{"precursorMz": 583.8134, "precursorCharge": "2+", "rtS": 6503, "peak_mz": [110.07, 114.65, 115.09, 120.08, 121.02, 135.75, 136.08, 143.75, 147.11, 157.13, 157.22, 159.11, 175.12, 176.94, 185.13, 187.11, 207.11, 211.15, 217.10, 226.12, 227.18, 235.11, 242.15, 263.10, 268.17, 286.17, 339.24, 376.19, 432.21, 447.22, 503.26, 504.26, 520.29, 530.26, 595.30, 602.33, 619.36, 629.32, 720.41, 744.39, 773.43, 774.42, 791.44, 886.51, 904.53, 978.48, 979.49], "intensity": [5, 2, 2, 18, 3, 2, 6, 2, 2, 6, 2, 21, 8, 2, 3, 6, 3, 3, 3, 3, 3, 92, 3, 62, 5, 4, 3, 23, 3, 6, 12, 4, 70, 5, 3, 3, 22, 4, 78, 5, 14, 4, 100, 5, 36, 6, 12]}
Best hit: DFLATVPTFR (near certain, 99%)
Chemical formula: C55H83N13O15
Matched intensity: 84%
Bond coverage: 7 of 9
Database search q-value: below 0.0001
Protein match: Rhodopsin kinase GRK7 (GRK7, Q8WTQ7)
Protein positions: 72-81
Taxon: Homo sapiens
Precursor neutral mass: 1165.612 Da
Marked peaks:
175.12: y1
520.29: y4
619.36: y5
720.41: y6
791.44: y7
904.53: y8
263.10: b2
376.19: b3
447.22: b4
744.39: b7
503.26: y4-NH3
602.33: y5-NH3
773.43: y7-H2O
774.42: y7-NH3
886.51: y8-H2O
530.26: b5-H2O
235.11: a2
157.13: internal LA-CO
185.13: internal LA
268.17: internal LAT-H2O
286.17: internal LAT
120.08: imm. F

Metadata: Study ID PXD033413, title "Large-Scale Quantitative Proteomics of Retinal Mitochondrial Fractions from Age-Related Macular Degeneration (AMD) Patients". The biological material was derived from Homo sapiens. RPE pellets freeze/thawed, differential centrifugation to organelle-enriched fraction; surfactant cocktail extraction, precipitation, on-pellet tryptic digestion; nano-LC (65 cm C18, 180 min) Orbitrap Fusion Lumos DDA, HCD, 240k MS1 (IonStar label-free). Recorded for this sample: material: retinal pigment epithelium, organelle-enriched fraction; clinical group: early AMD (Minnesota Grading System stage 2). Digestion enzyme: trypsin. Recorded on Orbitrap Fusion Lumos.